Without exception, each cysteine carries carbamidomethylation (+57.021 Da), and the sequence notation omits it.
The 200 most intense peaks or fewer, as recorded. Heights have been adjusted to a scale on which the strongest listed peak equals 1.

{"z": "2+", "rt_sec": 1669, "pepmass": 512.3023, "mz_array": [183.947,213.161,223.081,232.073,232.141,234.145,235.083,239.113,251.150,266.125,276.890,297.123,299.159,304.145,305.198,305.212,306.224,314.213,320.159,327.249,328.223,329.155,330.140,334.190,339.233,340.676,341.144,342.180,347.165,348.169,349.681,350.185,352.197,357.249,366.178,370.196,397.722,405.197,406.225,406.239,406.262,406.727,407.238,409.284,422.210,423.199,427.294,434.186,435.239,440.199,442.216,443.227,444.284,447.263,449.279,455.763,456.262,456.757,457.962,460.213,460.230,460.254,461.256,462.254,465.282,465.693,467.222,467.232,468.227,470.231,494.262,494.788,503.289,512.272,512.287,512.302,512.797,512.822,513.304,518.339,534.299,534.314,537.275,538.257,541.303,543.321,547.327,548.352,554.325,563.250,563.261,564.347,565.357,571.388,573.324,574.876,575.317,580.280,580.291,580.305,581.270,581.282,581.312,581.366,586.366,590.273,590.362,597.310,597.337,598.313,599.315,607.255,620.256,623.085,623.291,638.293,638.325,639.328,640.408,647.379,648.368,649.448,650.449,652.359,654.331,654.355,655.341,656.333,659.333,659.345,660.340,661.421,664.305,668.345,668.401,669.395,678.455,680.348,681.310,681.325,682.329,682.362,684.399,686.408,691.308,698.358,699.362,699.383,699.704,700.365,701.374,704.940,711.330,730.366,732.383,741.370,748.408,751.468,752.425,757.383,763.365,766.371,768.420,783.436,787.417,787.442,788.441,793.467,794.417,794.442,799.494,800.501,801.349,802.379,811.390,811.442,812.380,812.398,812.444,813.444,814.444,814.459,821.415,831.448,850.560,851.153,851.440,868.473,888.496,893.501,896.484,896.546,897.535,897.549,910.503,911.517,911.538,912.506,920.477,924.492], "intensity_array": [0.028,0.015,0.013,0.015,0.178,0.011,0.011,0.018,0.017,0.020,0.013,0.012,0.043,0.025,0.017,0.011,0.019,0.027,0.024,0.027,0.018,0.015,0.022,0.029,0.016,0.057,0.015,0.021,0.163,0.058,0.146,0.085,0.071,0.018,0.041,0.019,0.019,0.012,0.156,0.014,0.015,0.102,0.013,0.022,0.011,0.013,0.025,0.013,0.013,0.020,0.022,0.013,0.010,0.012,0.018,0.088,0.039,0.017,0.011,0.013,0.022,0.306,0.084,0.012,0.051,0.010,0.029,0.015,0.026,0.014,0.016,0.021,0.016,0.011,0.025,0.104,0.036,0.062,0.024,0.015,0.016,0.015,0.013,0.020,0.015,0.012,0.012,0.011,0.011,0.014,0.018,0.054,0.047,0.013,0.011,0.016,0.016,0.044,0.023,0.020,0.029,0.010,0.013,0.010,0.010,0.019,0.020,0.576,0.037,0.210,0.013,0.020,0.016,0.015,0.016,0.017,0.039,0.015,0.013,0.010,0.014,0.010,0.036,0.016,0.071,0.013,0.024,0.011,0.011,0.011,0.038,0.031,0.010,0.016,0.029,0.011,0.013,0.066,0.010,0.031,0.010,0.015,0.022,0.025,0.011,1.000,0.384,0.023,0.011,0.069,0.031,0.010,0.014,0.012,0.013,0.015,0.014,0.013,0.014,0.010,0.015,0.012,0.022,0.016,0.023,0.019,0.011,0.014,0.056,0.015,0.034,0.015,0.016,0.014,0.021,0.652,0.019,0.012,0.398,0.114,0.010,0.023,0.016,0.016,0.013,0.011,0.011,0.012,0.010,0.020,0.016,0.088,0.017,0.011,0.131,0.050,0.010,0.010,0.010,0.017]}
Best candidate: LVITHLDGR
Estimated confidence: high
Explained intensity: 68%
Backbone bonds with an ion: 7 of 8
Cleavage: one end was not made by the enzyme
Order not shown by the fragments: G8-R9
Ion assignments:
m/z 232.14: y2
m/z 347.17: y3
m/z 460.25: y4
m/z 597.31: y5
m/z 299.16: y5++
m/z 698.36: y6
m/z 349.68: y6++
m/z 811.44: y7
m/z 406.23: y7++
m/z 910.50: y8
m/z 455.76: y8++
m/z 213.16: b2
m/z 427.29: b4
m/z 564.35: b5
m/z 329.16: y3-H2O
m/z 330.14: y3-NH3
m/z 443.23: y4-NH3
m/z 580.28: y5-NH3
m/z 680.35: y6-H2O
m/z 681.33: y6-NH3
m/z 340.68: y6-H2O++
m/z 794.42: y7-NH3
m/z 893.50: y8-NH3
m/z 409.28: b4-H2O
m/z 503.29: parent-H2O++
m/z 512.30: parent++
m/z 239.11: int. TH
m/z 251.15: int. HL
m/z 352.20: int. ITH
m/z 366.18: int. HLD
m/z 423.20: int. HLDG
m/z 465.28: int. ITHL
m/z 467.22: int. THLD
m/z 348.17: y3 13C
m/z 350.19: y6++ 13C
m/z 406.73: y7++ 13C
m/z 456.26: y8++ 13C
m/z 461.26: y4 13C
m/z 598.31: y5 13C
m/z 599.32: y5 13C2
m/z 682.33: y6-NH3 13C
m/z 699.36: y6 13C
m/z 700.37: y6 13C2
m/z 701.37: y6 13C3
m/z 812.44: y7 13C
m/z 813.44: y7 13C2
m/z 814.44: y7 13C3

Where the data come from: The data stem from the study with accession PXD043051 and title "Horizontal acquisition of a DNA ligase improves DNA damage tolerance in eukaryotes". Origin (species): Adineta vaga. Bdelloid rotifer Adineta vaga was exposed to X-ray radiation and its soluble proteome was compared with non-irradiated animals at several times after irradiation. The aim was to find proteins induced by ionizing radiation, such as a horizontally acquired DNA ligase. Conditions of this sample: material: whole animal soluble protein extract. Protein cleavage by trypsin. Acquisition instrument: timsTOF Pro.